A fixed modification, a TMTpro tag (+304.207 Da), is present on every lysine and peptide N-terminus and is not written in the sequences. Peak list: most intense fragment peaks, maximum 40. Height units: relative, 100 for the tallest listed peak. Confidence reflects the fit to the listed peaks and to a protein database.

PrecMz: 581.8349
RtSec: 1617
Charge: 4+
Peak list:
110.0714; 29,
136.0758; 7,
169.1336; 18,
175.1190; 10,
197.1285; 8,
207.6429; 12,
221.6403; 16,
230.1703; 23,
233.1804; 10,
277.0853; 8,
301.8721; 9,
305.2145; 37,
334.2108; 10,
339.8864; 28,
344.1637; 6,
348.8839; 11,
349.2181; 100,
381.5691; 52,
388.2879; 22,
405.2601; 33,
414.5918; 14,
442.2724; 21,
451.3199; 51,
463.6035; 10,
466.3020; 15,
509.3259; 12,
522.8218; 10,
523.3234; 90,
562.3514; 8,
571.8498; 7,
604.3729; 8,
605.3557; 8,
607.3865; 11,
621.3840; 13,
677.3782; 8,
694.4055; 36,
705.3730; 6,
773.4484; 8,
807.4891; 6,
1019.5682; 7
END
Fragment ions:
451.32  y1+
694.41  y3+
807.49  y4+
442.27  b1+
221.64  b1++
466.30  b3++
523.32  b4++
349.22  b4+++
571.85  b5++
381.57  b5+++
621.38  b6++
414.59  b6+++
463.60  b7+++
562.35  y2-H2O+
677.38  y3-NH3+
1019.57  y6-CH4SO+
169.13  internal PV-CO
197.13  internal PV
277.09  internal M[Oxidation]E
344.16  internal PVM[Oxidation]
604.37  internal GKN
110.07  H immonium
305.21  whole tag
Possible identities:
1. HGKNPVM[Oxidation]ELNEK (0.99)
Modified residues: oxidation on M7
Precursor mass error: -1.5 ppm
Share of listed intensity explained: 71%
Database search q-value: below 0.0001
From protein: Interleukin enhancer-binding factor 3 (ILF3, Q12906)
Species: Homo sapiens
Neutral mass: 2323.310 Da

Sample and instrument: The sample under study is from Homo sapiens. The sample: strain: LNCaP; material: nuclear lysate. The proteins were cleaved with trypsin. Spectra were acquired by HCD fragmentation; the instrument was Orbitrap Exploris 480.